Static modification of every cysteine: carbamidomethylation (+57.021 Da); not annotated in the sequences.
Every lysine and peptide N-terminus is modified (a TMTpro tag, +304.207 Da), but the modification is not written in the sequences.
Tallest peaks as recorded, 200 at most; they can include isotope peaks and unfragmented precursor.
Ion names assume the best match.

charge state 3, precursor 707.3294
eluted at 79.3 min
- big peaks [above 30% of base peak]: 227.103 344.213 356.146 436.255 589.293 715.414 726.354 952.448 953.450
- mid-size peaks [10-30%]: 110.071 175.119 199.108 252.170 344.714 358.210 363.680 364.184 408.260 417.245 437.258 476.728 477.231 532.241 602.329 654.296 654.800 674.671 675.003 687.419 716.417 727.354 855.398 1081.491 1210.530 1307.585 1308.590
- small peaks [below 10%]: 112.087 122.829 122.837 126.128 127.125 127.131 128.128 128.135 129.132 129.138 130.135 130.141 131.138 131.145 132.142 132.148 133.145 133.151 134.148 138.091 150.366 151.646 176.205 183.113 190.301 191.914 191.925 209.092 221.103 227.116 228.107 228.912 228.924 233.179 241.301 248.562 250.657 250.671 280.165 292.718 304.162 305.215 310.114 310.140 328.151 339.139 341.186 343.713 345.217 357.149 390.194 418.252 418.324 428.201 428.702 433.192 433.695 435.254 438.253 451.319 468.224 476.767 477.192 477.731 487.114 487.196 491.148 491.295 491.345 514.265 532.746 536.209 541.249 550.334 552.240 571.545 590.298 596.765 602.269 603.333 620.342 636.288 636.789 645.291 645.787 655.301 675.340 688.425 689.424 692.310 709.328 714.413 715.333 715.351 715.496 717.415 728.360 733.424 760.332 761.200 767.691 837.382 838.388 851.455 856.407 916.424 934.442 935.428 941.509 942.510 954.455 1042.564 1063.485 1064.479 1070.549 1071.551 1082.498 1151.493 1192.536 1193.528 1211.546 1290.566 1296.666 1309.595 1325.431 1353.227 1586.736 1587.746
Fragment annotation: H immonium 110.071 | R-NH3 immonium 112.087 | tag reporter 126.128 | tag reporter 127.125 | tag reporter 127.131 | tag reporter 128.128 | tag reporter 128.135 | tag reporter 129.132 | tag reporter 129.138 | tag reporter 130.135 | tag reporter 130.141 | tag reporter 131.138 | tag reporter 131.145 | tag reporter 132.142 | tag reporter 132.148 | tag reporter 133.145 | tag reporter 133.151 | tag reporter 134.148 | y1 175.119 | int PE-CO 199.108 | int PE-H2O 209.092 | int PE 227.103 | int PE 13C 228.107 | y2 304.162 | intact tag 305.215 | int HGD 310.114 | int PEE 356.146 | int PEE 13C 357.149 | y6²⁺ 363.680 | y6²⁺ 13C 364.184 | a1 408.260 | y3 417.245 | y3 13C 418.252 | y7²⁺ 428.201 | y7²⁺ 13C 428.702 | b1 436.255 | b1 13C 437.258 | y8²⁺ 476.728 | y8²⁺ 13C 477.231 | y8²⁺ 13C2 477.731 | y4-H2O 514.265 | y9-H2O²⁺ 532.241 | y9-H2O²⁺ 13C 532.746 | int PEHGD 536.209 | y9²⁺ 541.249 | y5 589.293 | y5 13C 590.298 | y10-H2O²⁺ 596.765 | b3-H3PO4 602.329 | b3-H3PO4 13C 603.333 | y11-H2O²⁺ 645.291 | y11-NH3²⁺ 645.787 | y11²⁺ 654.296 | y11²⁺ 13C 654.800 | y11²⁺ 13C2 655.301 | precursor-H3PO4³⁺ 674.671 | precursor-H3PO4³⁺ 13C 675.003 | precursor-H3PO4³⁺ 13C2 675.340 | y6-NH3 709.328 | b4-H3PO4 715.414 | b4-H3PO4 13C 716.417 | b4-H3PO4 13C2 717.415 | y6 726.354 | y6 13C 727.354 | y6 13C2 728.360 | y7-H2O 837.382 | y7-H2O 13C 838.388 | y7 855.398 | y7 13C 856.407 | y8-H2O 934.442 | y8-NH3 935.428 | b6-H3PO4 941.509 | b6-H3PO4 13C 942.510 | y8 952.448 | y8 13C 953.450 | y8 13C2 954.455 | y9-H2O 1063.485 | y9-H2O 13C 1064.479 | b7-H3PO4 1070.549 | b7-H3PO4 13C 1071.551 | y9 1081.491 | y9 13C 1082.498 | y10 1210.530 | y11-NH3 1290.566 | y11 1307.585 | y11 13C 1308.590 | y11 13C2 1309.595 | y14-H3PO4 1586.736 | y14-H3PO4 13C 1587.746
Match: MPS[Phospho]IPEEPEHGDLER
ID confidence: very strong
Mods: phosphorylation on S3
Chemical formula: C81[13C]7H140N21[15N]2O33PS
Error: +2.2 ppm
Bond coverage: 11 of 14
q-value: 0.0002
Precursor neutral mass: 2118.966 Da
Order taken from the database: P2-I4, G11-D12

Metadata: This one is from Mus musculus. Experimental condition: material: whole brain; time: postnatal day 21; extract: phosphopeptide immunoaffinity enrichment. The digestion used trypsin. These are HCD spectra acquired on Orbitrap Fusion.